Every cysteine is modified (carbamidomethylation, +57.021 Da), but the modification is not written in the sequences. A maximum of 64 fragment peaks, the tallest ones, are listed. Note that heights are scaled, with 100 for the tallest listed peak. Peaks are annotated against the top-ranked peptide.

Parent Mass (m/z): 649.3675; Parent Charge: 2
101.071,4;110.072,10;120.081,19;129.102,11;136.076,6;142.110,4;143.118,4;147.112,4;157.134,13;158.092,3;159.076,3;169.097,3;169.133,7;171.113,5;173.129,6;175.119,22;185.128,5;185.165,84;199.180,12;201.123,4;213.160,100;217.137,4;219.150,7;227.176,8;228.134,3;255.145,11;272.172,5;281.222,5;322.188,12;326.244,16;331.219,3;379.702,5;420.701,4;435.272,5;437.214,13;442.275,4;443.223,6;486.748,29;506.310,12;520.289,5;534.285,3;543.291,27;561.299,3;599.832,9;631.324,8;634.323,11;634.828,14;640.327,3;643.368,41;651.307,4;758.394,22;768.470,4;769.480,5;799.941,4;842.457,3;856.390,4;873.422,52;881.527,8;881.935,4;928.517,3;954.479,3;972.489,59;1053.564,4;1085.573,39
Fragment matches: 213.160 -> b2; 185.165 -> a2; 972.489 -> y8; 873.422 -> y7; 643.368 -> y5; 1085.573 -> y9; 486.748 -> y8^2; 543.291 -> y9^2; 758.394 -> y6; 175.119 -> y1; 120.081 -> Imm-F; 326.244 -> b3; 157.134 -> int. AL-CO; 437.214 -> y7^2; 199.180 -> int. LI-CO; 322.188 -> y2; 506.310 -> y4; 110.072 -> Imm-H; 599.832 -> y10^2; 227.176 -> int. LI; 435.272 -> y3; 185.128 -> int. AL; 379.702 -> y6^2; 856.390 -> y7-NH3; 954.479 -> y8-H2O; 158.092 -> y1-NH3; 534.285 -> y9-H2O^2
Top hit: VLIVDDHALFR [almost certain, 99%]
Modified residues: none
Chemical formula: C60H96N16O16
Theoretical neutral mass: 1296.7190 Da
Error: +1.1 ppm
Share of listed intensity explained: 76%
Backbone bonds with an ion: 10 of 10
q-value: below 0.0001
Source protein: Uncharacterized protein (FRAAL1304, Q0RR57)
Protein's organism: Frankia alni
Observed mass: 1296.720 Da
Residues the ladder does not order: none

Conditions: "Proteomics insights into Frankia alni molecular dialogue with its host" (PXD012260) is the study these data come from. The sample material stems from Frankia alni ACN14a. Digested with trypsin. The measurements were made on Q Exactive.